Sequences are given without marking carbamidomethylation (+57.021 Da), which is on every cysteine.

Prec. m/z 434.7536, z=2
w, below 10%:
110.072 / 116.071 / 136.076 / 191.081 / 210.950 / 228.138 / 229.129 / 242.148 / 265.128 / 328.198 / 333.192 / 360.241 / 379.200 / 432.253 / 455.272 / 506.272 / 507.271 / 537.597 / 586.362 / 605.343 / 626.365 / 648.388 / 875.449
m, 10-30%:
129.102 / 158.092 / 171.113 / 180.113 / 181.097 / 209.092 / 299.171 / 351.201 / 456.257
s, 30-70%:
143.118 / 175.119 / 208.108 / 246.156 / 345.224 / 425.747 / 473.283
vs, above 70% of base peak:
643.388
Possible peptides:
1) QPGLQVAR [0.99]
Modified residues: none
Chemical formula: C37H65N13O11
Monoisotopic mass: 867.4926 Da
Precursor mass error: -0.0 ppm
Peaks accounted for: y6+ 643.388, y4+ 473.283, prec-H2O++ 425.747, b2-H2O+ 208.108, int. GL-CO 143.118, y1+ 175.119, y3+ 345.224, y2+ 246.156, b2-NH3+ 209.092, y4-NH3+ 456.257, int. GL 171.113, int. GLQ 299.171, y1-NH3+ 158.092, y4-H2O+ 455.272, y2-NH3+ 229.129, b6-H2O+ 605.343, y5+ 586.362, y6-NH3+ 626.365, b5-H2O+ 506.272, y3-NH3+ 328.198, int. LQ 242.148, b4-NH3+ 379.200, b3-H2O+ 265.128

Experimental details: Sample from Homo sapiens. How were the ions fragmented? By HCD.